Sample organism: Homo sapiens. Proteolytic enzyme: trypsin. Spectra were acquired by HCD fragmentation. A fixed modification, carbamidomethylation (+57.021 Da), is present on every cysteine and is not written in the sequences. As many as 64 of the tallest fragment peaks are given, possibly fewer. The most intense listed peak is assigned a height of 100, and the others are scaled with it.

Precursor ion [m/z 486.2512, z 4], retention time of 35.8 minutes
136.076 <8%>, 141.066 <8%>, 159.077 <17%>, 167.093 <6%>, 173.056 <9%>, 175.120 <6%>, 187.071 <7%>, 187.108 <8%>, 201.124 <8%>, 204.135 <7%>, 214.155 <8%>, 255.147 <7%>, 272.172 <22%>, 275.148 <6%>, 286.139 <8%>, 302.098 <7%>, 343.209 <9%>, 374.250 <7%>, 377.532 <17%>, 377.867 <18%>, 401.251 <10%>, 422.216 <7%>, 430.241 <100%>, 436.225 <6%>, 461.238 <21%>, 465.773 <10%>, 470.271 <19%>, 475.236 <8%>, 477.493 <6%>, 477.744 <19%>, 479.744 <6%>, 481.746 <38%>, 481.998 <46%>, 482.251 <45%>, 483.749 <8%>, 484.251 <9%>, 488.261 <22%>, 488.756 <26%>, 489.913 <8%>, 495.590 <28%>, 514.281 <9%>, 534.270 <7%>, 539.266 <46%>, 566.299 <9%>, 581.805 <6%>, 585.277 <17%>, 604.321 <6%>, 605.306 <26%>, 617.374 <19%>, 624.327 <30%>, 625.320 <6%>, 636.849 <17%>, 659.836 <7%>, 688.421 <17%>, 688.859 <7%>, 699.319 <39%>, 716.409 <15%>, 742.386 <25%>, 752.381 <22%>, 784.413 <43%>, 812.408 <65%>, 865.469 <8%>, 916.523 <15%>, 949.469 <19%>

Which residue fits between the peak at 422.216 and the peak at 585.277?
Gap 163.061: tyrosine (Y), residue mass 163.063.

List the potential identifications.
(-17.03)-QGPRYNLHQIQGHSAPR
Est. probability: 99%
Lower-ranked matches: none

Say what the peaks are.
175.120: y1, 272.172: y2, 343.209: y3, 430.241: y4, 624.327: y6, 752.381: y7, 865.469: y8, 377.532: y10+++, 422.216: b4, 585.277: b5, 699.319: b6, 812.408: b7, 949.469: b8, 475.236: b8++, 539.266: b9++, 659.836: b11++, 255.147: y2-NH3, 275.148: y5-H2O++, 488.261: y9-H2O++, 488.756: y9-NH3++, 141.066: a2, 784.413: a7, 481.746: precursor-H2O++++, 481.998: precursor-NH3++++, 159.077: int. SA, 136.076: imm(Y), 377.867: y10+++ isotope, 482.251: precursor-NH3++++ isotope

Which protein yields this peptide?
RNA/RNP complex-1-interacting phosphatase (DUSP11, O75319), residues 235 to 251.

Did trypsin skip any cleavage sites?
The count is 1, after R4.

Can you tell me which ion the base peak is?
It is y4 at m/z 430.241: the last 4 residues (SAPR), charge 1+.

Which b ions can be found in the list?
b4, b5, b6, b7, b8, b9 and b11.